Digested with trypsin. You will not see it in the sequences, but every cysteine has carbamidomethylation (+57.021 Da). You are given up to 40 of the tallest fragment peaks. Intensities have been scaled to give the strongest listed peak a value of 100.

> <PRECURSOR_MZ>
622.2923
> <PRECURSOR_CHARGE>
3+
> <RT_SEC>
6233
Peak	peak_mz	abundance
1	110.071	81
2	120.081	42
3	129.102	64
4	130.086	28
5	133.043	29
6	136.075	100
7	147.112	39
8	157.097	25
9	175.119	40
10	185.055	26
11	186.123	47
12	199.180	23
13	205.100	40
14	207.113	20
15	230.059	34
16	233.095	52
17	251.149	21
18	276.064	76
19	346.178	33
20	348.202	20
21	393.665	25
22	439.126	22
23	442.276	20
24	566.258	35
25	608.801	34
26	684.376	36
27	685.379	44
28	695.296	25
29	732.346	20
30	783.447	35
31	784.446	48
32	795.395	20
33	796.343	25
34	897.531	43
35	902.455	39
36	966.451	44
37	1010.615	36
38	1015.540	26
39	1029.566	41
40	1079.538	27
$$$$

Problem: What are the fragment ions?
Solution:
* 147.11 = y1 +K
* 566.26 = y6
* 695.30 = y7 +E
* 796.34 = y8 +T
* 966.45 = y10 +GL
* 1079.54 = y11 +L
* 608.80 = y12²⁺ +H
* 795.40 = y15²⁺ +YPL
* 276.06 = b2 +CD
* 439.13 = b3 +Y
* 393.67 = b6²⁺ +PLH
* 129.10 = y1-H2O
* 130.09 = y1-NH3
* 732.35 = y8-CH4SO
* 902.46 = y10-CH4SO
* 1015.54 = y11-CH4SO
* 133.04 = a1
* 251.15 = internal LH
* 348.20 = internal PLH
* 110.07 = imm. H
* 136.08 = imm. Y

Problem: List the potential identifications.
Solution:
1. CDYPLHLGLTEAGM(+15.99)GSK - 99%

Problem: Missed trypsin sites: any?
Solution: No missed sites.